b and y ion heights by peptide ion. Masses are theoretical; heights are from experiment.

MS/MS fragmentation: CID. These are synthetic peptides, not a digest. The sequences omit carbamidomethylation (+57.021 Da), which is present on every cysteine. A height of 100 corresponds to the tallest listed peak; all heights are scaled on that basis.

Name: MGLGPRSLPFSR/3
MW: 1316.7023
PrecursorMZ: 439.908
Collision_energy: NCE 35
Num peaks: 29
131.5791 1 y(2)++
175.1190 1 y(1)+
189.0692 6 b(2)+
205.1133 1 y(3)++
253.6397 13 y(4)++
262.1510 1 y(2)+
302.1533 5 b(3)+
310.1818 1 y(5)++
350.1840 1 b(7)++
359.1747 2 b(4)+
406.7260 25 b(8)++
409.2194 5 y(3)+
431.7483 8 y(7)++
455.2524 1 b(9)++
456.2275 1 b(5)+
480.2747 9 y(8)++
506.2722 31 y(4)+
508.7854 18 y(9)++
528.7866 1 b(10)++
565.3275 30 y(10)++
572.3026 2 b(11)++
593.8382 100 y(11)++
612.3286 1 b(6)+
619.3562 14 y(5)+
699.3607 2 b(7)+
706.3882 1 y(6)+
812.4447 5 b(8)+
909.4975 1 b(9)+
1056.5659 1 b(10)+

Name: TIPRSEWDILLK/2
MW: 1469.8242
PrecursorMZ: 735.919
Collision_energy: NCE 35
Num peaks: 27
215.1390 1 b(2)+
260.1969 15 y(2)+
312.1918 1 b(3)+
373.2809 10 y(3)+
394.2393 1 y(6)++
468.2929 3 b(4)+
486.3650 59 y(4)+
502.2766 1 y(8)++
549.7825 11 b(9)++
555.3250 2 b(5)+
580.3271 1 y(9)++
601.3920 22 y(5)+
606.3246 8 b(10)++
628.8535 27 y(10)++
662.8666 2 b(11)++
684.3675 14 b(6)+
685.3956 7 y(11)++
787.4713 9 y(6)+
870.4468 5 b(7)+
916.5139 2 y(7)+
985.4738 100 b(8)+
1003.5459 7 y(8)+
1098.5579 45 b(9)+
1159.6470 1 y(9)+
1211.6418 62 b(10)+
1256.6997 11 y(10)+
1324.7260 40 b(11)+

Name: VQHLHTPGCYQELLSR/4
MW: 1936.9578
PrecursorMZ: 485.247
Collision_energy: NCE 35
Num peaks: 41
175.1190 12 y(1)+
183.1002 3 b(3)++
188.1212 1 y(3)++
228.1343 3 b(2)+
239.4661 1 b(6)+++
244.6632 13 y(4)++
262.1510 27 y(2)+
308.1717 2 b(5)++
309.1845 3 y(5)++
344.1678 2 b(9)+++
358.6956 7 b(6)++
365.1932 7 b(3)+
373.2138 3 y(6)++
375.2350 88 y(3)+
398.5222 8 b(10)+++
407.2219 3 b(7)++
435.7327 7 b(8)++
441.2084 53 b(11)+++
454.7455 10 y(7)++
515.7480 35 b(9)++
521.9173 38 b(13)+++
525.2646 3 y(13)+++
559.6119 13 b(14)+++
563.2715 4 y(9)++
570.9509 6 y(14)+++
588.6226 14 b(15)+++
597.2797 44 b(10)++
611.7979 4 y(10)++
613.6371 7 y(15)+++
615.3362 6 b(5)+
617.3617 40 y(5)+
661.3090 31 b(11)++
662.3217 9 y(11)++
716.3839 7 b(6)+
725.8303 100 b(12)++
745.4203 3 y(6)+
782.3723 21 b(13)++
787.3932 1 y(13)++
813.4366 1 b(7)+
870.4581 1 b(8)+
882.4303 1 b(15)++

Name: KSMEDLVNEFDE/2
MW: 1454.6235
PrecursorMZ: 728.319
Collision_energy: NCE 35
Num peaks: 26
216.1343 1 b(2)+
263.0874 20 y(2)+
347.1747 1 b(3)+
352.6678 1 b(6)++
402.2020 1 b(7)++
410.1558 18 y(3)+
459.2235 1 b(8)++
476.2173 6 b(4)+
523.7448 8 b(9)++
539.1984 9 y(4)+
591.2443 9 b(5)+
597.2790 6 b(10)++
653.2413 61 y(5)+
654.7925 46 b(11)++
704.3284 24 b(6)+
752.3098 14 y(6)+
803.3968 100 b(7)+
865.3938 6 y(7)+
917.4397 22 b(8)+
980.4207 6 y(8)+
1046.4823 44 b(9)+
1109.4634 3 y(9)+
1193.5507 45 b(10)+
1240.5038 1 y(10)+
1308.5776 11 b(11)+
1327.5359 1 y(11)+

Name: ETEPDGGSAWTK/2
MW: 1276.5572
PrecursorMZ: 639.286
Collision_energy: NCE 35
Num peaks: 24
231.0975 2 b(2)+
248.1605 6 y(2)+
325.1689 1 y(6)++
360.1401 5 b(3)+
411.1931 1 y(8)++
434.2398 8 y(3)+
457.1929 1 b(4)+
459.7194 100 y(9)++
505.2769 6 y(4)+
524.2407 7 y(10)++
572.2198 1 b(5)+
574.7646 2 y(11)++
592.3090 6 y(5)+
649.3304 6 y(6)+
686.2628 1 b(7)+
706.3519 14 y(7)+
773.2948 1 b(8)+
821.3788 5 y(8)+
844.3319 1 b(9)+
918.4316 68 y(9)+
1030.4113 2 b(10)+
1047.4741 7 y(10)+
1131.4589 1 b(11)+
1148.5219 1 y(11)+

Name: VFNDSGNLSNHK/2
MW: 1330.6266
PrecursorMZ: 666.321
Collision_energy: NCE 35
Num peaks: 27
247.1441 14 b(2)+
284.1717 7 y(2)+
356.6905 1 y(6)++
361.1870 8 b(3)+
385.2012 1 y(7)++
398.2146 12 y(3)+
428.7172 1 y(8)++
476.2140 25 b(4)+
485.2467 34 y(4)+
486.2307 7 y(9)++
543.2521 100 y(10)++
563.2460 7 b(5)+
593.2678 1 b(11)++
598.3307 13 y(5)+
616.7864 65 y(11)++
620.2675 2 b(6)+
712.3737 11 y(6)+
734.3104 3 b(7)+
769.3951 38 y(7)+
847.3945 12 b(8)+
856.4272 74 y(8)+
934.4265 4 b(9)+
971.4541 37 y(9)+
1048.4694 4 b(10)+
1085.4971 62 y(10)+
1185.5283 13 b(11)+
1232.5654 2 y(11)+

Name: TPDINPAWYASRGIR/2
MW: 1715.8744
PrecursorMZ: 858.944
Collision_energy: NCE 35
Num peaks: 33
288.2030 1 y(2)+
314.1347 1 b(3)+
345.2245 1 y(3)+
427.2187 3 b(4)+
501.3256 1 y(4)+
504.7723 1 y(8)++
540.2909 1 y(9)++
541.2617 1 b(5)+
588.8173 4 y(10)++
638.3144 1 b(6)+
645.8387 2 y(11)++
659.3947 1 y(6)+
686.8359 1 b(12)++
702.3807 100 y(12)++
709.3515 1 b(7)+
715.3466 1 b(13)++
759.8942 34 y(13)++
771.8886 1 b(14)++
808.4206 3 y(14)++
822.4581 3 y(7)+
895.4308 1 b(8)+
1008.5374 1 y(8)+
1058.4941 1 b(9)+
1079.5745 1 y(9)+
1129.5312 1 b(10)+
1176.6272 3 y(10)+
1216.5634 1 b(11)+
1290.6702 4 y(11)+
1372.6644 1 b(12)+
1403.7543 1 y(12)+
1429.6859 1 b(13)+
1518.7811 1 y(13)+
1542.7699 3 b(14)+

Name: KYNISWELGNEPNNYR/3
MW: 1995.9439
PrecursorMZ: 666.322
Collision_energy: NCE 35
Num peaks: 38
260.1499 4 b(4)++
292.1656 6 b(2)+
303.6659 1 b(5)++
332.1641 97 y(5)++
338.1823 43 y(2)+
396.6854 11 y(6)++
396.7056 11 b(6)++
406.2085 8 b(3)+
452.2252 20 y(3)+
453.7068 24 y(7)++
461.2269 26 b(7)++
482.2176 58 y(8)++
517.7689 24 b(8)++
519.2925 99 b(4)+
538.7596 72 y(9)++
546.2797 34 b(9)++
603.2809 80 y(10)++
603.3011 80 b(10)++
606.3246 30 b(5)+
663.3209 23 y(5)+
696.3206 12 y(11)++
739.8366 69 y(12)++
792.3635 100 y(6)+
792.4039 100 b(6)+
796.3786 11 y(13)++
830.3917 41 b(14)++
853.4001 6 y(14)++
906.4064 54 y(7)+
911.9234 35 b(15)++
921.4465 85 b(7)+
934.9318 13 y(15)++
963.4279 41 y(8)+
1034.5305 58 b(8)+
1076.5120 10 y(9)+
1091.5520 38 b(9)+
1205.5546 12 y(10)+
1205.5950 12 b(10)+
1334.6376 35 b(11)+

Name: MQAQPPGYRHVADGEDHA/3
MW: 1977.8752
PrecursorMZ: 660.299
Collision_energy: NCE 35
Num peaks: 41
227.1139 2 y(2)+
236.0953 1 y(4)++
260.1064 12 b(2)+
264.6061 1 y(5)++
322.1195 1 y(6)++
331.1435 7 b(3)+
342.1408 1 y(3)+
407.1723 1 y(8)++
459.2020 8 b(4)+
471.1834 1 y(4)+
475.7018 1 y(9)++
515.2504 1 b(9)++
528.2049 6 y(5)+
553.7523 2 y(10)++
556.2548 1 b(5)+
583.7798 1 b(10)++
633.3140 8 b(11)++
635.2840 1 y(11)++
643.2318 8 y(6)+
653.3076 1 b(6)+
663.7947 1 y(12)++
668.8326 1 b(12)++
710.3290 1 b(7)+
712.3211 5 y(13)++
714.2689 3 y(7)+
726.3461 3 b(13)++
760.8475 100 y(14)++
813.3373 1 y(8)+
819.3781 2 b(15)++
824.8768 6 y(15)++
860.3953 64 y(16)++
873.3923 1 b(8)+
876.8915 4 b(16)++
945.4210 1 b(17)++
950.3962 1 y(9)+
1029.4934 1 b(9)+
1106.4973 1 y(10)+
1166.5524 1 b(10)+
1326.5822 1 y(12)+
1423.6349 1 y(13)+
1520.6876 1 y(14)+

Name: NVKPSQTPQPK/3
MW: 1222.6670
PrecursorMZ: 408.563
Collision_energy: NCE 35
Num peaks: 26
147.1128 3 y(1)+
214.1186 24 b(2)+
220.1368 1 b(4)++
235.1421 20 y(4)++
244.1656 11 y(2)+
285.6659 7 y(5)++
327.6821 30 b(6)++
342.2136 6 b(3)+
349.6952 9 y(6)++
372.2242 12 y(3)+
378.2060 59 b(7)++
393.2112 19 y(7)++
426.7323 15 b(8)++
439.2664 1 b(4)+
441.7376 12 y(8)++
469.2769 100 y(4)+
490.7616 20 b(9)++
505.7851 82 y(9)++
526.2984 7 b(5)+
539.2880 8 b(10)++
555.3193 13 y(10)++
570.3246 35 y(5)+
654.3569 11 b(6)+
698.3832 1 y(6)+
755.4046 4 b(7)+
882.4680 1 y(8)+